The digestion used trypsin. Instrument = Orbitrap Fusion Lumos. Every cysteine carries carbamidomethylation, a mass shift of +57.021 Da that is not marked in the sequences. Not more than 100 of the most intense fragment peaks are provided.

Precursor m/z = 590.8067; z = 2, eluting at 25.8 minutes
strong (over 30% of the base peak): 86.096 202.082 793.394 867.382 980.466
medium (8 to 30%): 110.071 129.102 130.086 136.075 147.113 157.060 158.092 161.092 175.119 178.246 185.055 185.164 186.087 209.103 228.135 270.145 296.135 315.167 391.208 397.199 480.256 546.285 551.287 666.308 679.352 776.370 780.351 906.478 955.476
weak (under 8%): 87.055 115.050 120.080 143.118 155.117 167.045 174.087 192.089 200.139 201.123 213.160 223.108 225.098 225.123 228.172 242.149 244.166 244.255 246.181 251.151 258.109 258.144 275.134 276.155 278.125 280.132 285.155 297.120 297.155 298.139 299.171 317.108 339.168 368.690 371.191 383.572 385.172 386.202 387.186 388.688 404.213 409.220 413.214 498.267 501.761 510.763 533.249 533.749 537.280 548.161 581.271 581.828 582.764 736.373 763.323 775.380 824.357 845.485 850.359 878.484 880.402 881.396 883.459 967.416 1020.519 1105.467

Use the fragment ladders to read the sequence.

Precursor m/z = 590.8067, charge = 2+, neutral mass = 1179.599 Da.

Beginning at a proton (1.007), read the b ions from the N-terminus:
b2 209.103: +208.096 = a mass that would fit A + H
b3 296.135: +87.032 = S
b4 409.220: +113.085 = L/I
b5 480.256: +71.036 = A
b7 679.352: +199.096 = a mass that would fit A + Q
b8 736.373: +57.021 = G
b9 793.394: +57.021 = G
b10 906.478: +113.084 = L/I
b11 1020.519: +114.041 = N
From the final b ion to the whole peptide (MH+ minus water): 142.08 = a mass that would fit A + A

From these steps alone: <208.096>SLA<199.096>GGLN<142.08>. Read L as L or I.

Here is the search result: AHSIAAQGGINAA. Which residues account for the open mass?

208.096 Da is AH, whose residues add up to 208.096.
199.096 Da is AQ, whose residues add up to 199.096.
142.08 Da is AA, whose residues add up to 142.074.
Calculated mass 1179.600 Da; observed 1179.599 Da.

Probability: 99%
Peak identities: 161.092 = y2, 275.134 = y3, 209.103 = b2, 296.135 = b3, 409.220 = b4, 480.256 = b5, 679.352 = b7, 736.373 = b8, 368.690 = b8(2+), 793.394 = b9, 397.199 = b9(2+), 906.478 = b10, 1020.519 = b11, 510.763 = b11(2+), 546.285 = b12(2+), 258.109 = y3-NH3, 371.191 = y4-NH3, 955.476 = y11-NH3, 278.125 = b3-H2O, 391.208 = b4-H2O, 775.380 = b9-H2O, 776.370 = b9-NH3, 388.688 = b9-NH3(2+), 501.761 = b11-H2O(2+), 537.280 = b12-H2O(2+), 878.484 = a10, 228.135 = int. GGI, 285.155 = int. GIN, 299.171 = int. INA, 86.096 = imm L/I, 87.055 = imm N, 110.071 = imm H